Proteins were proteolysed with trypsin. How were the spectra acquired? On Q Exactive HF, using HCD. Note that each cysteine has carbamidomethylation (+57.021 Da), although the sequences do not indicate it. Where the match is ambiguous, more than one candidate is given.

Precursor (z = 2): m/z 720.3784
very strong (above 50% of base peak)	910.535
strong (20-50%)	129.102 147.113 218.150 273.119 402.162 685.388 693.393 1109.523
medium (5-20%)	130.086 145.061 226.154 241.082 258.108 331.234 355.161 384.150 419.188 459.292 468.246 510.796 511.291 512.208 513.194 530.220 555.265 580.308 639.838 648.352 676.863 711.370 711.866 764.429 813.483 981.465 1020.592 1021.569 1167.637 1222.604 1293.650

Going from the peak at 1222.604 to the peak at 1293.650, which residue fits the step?
The observed gap, 71.046, agrees with the residue mass of alanine (A), 71.037.

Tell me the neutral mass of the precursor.
The calculation (m/z − 1.00728) × 2 returns 1438.742 Da.

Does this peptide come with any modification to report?
None.

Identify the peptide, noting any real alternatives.
SGQEQPKPEQIAK (almost certain)

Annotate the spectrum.
147.113 y(1), 218.150 y(2), 331.234 y(3), 459.292 y(4), 685.388 y(6), 813.483 y(7), 910.535 y(8), 1167.637 y(10), 648.352 y(11)++, 676.863 y(12)++, 145.061 b(2), 273.119 b(3), 402.162 b(4), 530.220 b(5), 981.465 b(9), 1109.523 b(10), 555.265 b(10)++, 1222.604 b(11), 1293.650 b(12), 129.102 y(1)-H2O, 130.086 y(1)-NH3, 1020.592 y(9)-H2O, 1021.569 y(9)-NH3, 510.796 y(9)-H2O++, 511.291 y(9)-NH3++, 639.838 y(11)-NH3++, 384.150 b(4)-H2O, 512.208 b(5)-H2O, 513.194 b(5)-NH3, 711.370 prec-H2O++, 711.866 prec-NH3++, 226.154 int(PK), 258.108 int(QE), 355.161 int(EQP), 468.246 int(PEQI), 580.308 int(PKPEQ), 693.393 int(PKPEQI)

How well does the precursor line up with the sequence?
The calculated m/z is 720.3781, so the error is +0.4 ppm.

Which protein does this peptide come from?
Nucleosome assembly protein (NAP1, P25293), residues 140 to 152.